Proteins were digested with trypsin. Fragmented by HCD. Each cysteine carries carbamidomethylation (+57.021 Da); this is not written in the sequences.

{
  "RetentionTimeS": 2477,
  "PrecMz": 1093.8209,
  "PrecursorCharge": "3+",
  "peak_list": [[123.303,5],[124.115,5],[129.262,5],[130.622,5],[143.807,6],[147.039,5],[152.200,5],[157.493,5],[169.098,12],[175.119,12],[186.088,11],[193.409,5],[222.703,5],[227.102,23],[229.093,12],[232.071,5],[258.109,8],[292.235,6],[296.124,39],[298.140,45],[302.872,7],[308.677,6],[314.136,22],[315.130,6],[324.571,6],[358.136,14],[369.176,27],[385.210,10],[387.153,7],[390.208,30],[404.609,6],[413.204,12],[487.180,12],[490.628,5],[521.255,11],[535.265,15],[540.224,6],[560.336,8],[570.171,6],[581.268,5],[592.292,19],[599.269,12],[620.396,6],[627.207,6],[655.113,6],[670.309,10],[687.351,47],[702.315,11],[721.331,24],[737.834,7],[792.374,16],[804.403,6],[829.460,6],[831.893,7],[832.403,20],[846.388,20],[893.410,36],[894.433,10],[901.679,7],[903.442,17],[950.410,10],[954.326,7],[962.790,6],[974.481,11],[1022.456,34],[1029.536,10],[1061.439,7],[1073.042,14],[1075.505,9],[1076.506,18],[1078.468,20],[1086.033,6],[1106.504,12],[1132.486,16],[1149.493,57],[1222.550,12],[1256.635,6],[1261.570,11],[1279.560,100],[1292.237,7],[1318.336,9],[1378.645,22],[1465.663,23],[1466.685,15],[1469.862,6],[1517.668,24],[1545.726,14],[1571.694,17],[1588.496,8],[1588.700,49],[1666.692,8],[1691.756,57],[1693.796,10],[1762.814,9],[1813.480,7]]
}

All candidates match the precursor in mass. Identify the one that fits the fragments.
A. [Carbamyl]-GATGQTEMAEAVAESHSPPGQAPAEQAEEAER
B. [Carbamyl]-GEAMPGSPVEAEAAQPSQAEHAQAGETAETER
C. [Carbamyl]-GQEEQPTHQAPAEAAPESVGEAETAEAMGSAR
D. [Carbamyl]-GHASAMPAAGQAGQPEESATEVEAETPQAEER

C, [Carbamyl]-GQEEQPTHQAPAEAAPESVGEAETAEAMGSAR. b and y ions with a match: 1 for A, 1 for B, 23 for C and 2 for D.

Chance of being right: 0.99
Peak identities:
ion	m/z
y(13)+	1279.560
b(10)+	1149.493
y(17)+	1691.756
b(15)+	1588.700
PAE internal	298.140
PES-H2O internal	296.124
y(9)+	893.410
y(10)+	1022.456
y(4)+	390.208
APAE internal	369.176
b(14)+	1517.668
y(7)+	721.331
PE internal	227.102
y(15)+	1465.663
y(14)+	1378.645
PES internal	314.136
y(17)++	846.388
b(9)+	1078.468
y(6)+	592.292
b(15)-NH3+	1571.694
y(8)+	792.374
b(10)-NH3+	1132.486
PTHQA internal	535.265
b(3)+	358.136
PESVGE internal	599.269
b(4)+	487.180
AP internal	169.098
y(12)+	1222.550
b(2)+	229.093
PESV internal	413.204
y(1)+	175.119
y(5)+	521.255
y(13)-H2O+	1261.570
b(8)+	950.410
y(18)+	1762.814
y(11)-H2O+	1075.505
QE internal	258.109
b(9)-NH3+	1061.439
QEE internal	387.153